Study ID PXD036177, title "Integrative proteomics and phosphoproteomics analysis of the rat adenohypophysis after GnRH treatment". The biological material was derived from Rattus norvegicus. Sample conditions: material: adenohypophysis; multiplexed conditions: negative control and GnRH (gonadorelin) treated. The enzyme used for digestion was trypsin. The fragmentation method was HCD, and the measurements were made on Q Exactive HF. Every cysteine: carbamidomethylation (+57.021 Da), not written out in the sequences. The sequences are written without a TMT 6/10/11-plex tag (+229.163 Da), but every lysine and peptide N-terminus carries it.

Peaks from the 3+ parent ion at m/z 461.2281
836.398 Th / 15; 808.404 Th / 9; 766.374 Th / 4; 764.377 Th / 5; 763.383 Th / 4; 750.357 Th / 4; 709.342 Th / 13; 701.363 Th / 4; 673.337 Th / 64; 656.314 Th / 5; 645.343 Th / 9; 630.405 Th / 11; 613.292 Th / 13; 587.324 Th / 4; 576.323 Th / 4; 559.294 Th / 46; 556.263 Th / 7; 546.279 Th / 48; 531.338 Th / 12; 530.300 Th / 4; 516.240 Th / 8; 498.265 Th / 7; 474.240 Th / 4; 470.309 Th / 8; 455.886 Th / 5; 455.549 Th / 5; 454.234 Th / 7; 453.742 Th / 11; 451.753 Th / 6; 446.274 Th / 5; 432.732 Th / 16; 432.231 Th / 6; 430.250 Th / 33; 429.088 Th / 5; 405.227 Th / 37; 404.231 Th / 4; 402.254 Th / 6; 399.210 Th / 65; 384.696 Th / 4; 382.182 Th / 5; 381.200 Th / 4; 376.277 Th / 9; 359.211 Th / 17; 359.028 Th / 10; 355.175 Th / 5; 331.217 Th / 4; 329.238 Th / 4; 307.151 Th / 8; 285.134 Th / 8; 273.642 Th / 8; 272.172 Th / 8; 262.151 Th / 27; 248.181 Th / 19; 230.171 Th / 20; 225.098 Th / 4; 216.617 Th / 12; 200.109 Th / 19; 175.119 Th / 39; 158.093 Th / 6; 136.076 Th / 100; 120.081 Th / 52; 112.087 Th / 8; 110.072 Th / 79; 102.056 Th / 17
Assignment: EAENYFHSR
Certainty: 99%
Mods: only the fixed ones | Chemical formula: C58[13C]4H89N16[15N]O19 | Calculated monoisotopic mass: 1380.6625 Da | Intensity explained: 73% | Protein's organism: Rattus norvegicus | Neutral mass: 1380.662 Da | Order not shown by the fragments: none
Labelled peaks: 102.056 (E immonium), 110.072 (H immonium), 112.087 (R-NH3 immonium), 120.081 (F immonium), 136.076 (Y immonium), 158.093 (y1-NH3), 175.119 (y1), 200.109 (y3++), 225.098 (HS internal), 230.171 (intact tag), 262.151 (y2), 273.642 (y4++), 285.134 (FH internal), 331.217 (a1), 355.175 (y5++), 359.211 (b1), 381.200 (y3-H2O), 382.182 (y3-NH3), 399.210 (y3), 402.254 (a2), 430.250 (b2), 455.549 (parent-NH3+++), 455.886 (parent-NH3+++ 13C), 546.279 (y4), 559.294 (b3), 645.343 (a4), 656.314 (b4-NH3), 673.337 (b4), 709.342 (y5), 808.404 (a5), 836.398 (b5)